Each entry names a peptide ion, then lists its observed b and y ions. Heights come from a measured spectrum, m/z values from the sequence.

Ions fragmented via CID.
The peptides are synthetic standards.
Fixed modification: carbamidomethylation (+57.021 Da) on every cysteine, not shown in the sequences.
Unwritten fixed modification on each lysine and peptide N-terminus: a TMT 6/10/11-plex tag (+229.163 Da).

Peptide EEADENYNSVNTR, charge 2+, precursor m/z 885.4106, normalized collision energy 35
<peak mz="276.167" i="3"/>(y2) <peak mz="359.213" i="17"/>(b1) <peak mz="390.210" i="2"/>(y3) <peak mz="484.233" i="1"/>(y8(2+)) <peak mz="488.255" i="23"/>(b2) <peak mz="489.278" i="8"/>(y4)
<peak mz="548.755" i="3"/>(y9(2+)) <peak mz="559.292" i="14"/>(b3) <peak mz="576.310" i="10"/>(y5) <peak mz="606.268" i="2"/>(y10(2+)) <peak mz="674.319" i="100"/>(b4) <peak mz="690.353" i="13"/>(y6)
<peak mz="706.308" i="2"/>(y12(2+)) <peak mz="803.362" i="26"/>(b5) <peak mz="853.416" i="63"/>(y7) <peak mz="917.405" i="18"/>(b6) <peak mz="967.459" i="28"/>(y8) <peak mz="1080.468" i="18"/>(b7)
<peak mz="1096.502" i="87"/>(y9) <peak mz="1194.511" i="15"/>(b8) <peak mz="1211.529" i="11"/>(y10) <peak mz="1281.543" i="6"/>(b9) <peak mz="1282.566" i="26"/>(y11) <peak mz="1380.612" i="9"/>(b10)
<peak mz="1411.608" i="20"/>(y12) <peak mz="1494.655" i="4"/>(b11) <peak mz="1595.702" i="10"/>(b12)

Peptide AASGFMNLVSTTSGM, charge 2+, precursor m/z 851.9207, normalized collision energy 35
<peak mz="294.112" i="2"/>(y3) <peak mz="301.207" i="2"/>(b1) <peak mz="372.244" i="4"/>(b2) <peak mz="395.159" i="9"/>(y4) <peak mz="459.276" i="2"/>(b3) <peak mz="496.207" i="4"/>(y5)
<peak mz="583.239" i="45"/>(y6) <peak mz="663.366" i="9"/>(b5) <peak mz="682.308" i="17"/>(y7) <peak mz="794.407" i="11"/>(b6) <peak mz="795.392" i="19"/>(y8) <peak mz="908.450" i="6"/>(b7)
<peak mz="909.435" i="6"/>(y9) <peak mz="1021.534" i="21"/>(b8) <peak mz="1040.475" i="4"/>(y10) <peak mz="1120.602" i="100"/>(b9) <peak mz="1207.634" i="11"/>(b10) <peak mz="1308.682" i="13"/>(b11)
<peak mz="1331.597" i="2"/>(y13) <peak mz="1402.634" i="2"/>(y14) <peak mz="1409.730" i="4"/>(b12)

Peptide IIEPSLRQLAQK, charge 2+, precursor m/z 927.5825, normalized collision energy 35
<peak mz="343.254" i="29"/>(b1) <peak mz="376.276" i="39"/>(y1) <peak mz="456.338" i="26"/>(b2) <peak mz="486.811" i="6"/>(y6(2+)) <peak mz="504.334" i="10"/>(y2) <peak mz="543.353" i="3"/>(y7(2+))
<peak mz="575.371" i="13"/>(y3) <peak mz="585.381" i="48"/>(b3) <peak mz="586.869" i="6"/>(y8(2+)) <peak mz="635.396" i="100"/>(y9(2+)) <peak mz="640.400" i="6"/>(b9(2+)) <peak mz="675.919" i="6"/>(b10(2+))
<peak mz="682.434" i="3"/>(b4) <peak mz="688.456" i="10"/>(y4) <peak mz="699.917" i="10"/>(y10(2+)) <peak mz="739.948" i="16"/>(b11(2+)) <peak mz="756.459" i="16"/>(y11(2+)) <peak mz="769.466" i="6"/>(b5)
<peak mz="816.514" i="13"/>(y5) <peak mz="882.550" i="13"/>(b6) <peak mz="972.615" i="13"/>(y6) <peak mz="1038.651" i="10"/>(b7) <peak mz="1085.699" i="6"/>(y7) <peak mz="1166.709" i="6"/>(b8)
<peak mz="1269.784" i="71"/>(y9) <peak mz="1279.794" i="10"/>(b9) <peak mz="1350.831" i="6"/>(b10) <peak mz="1398.827" i="16"/>(y10) <peak mz="1478.889" i="19"/>(b11) <peak mz="1511.911" i="29"/>(y11)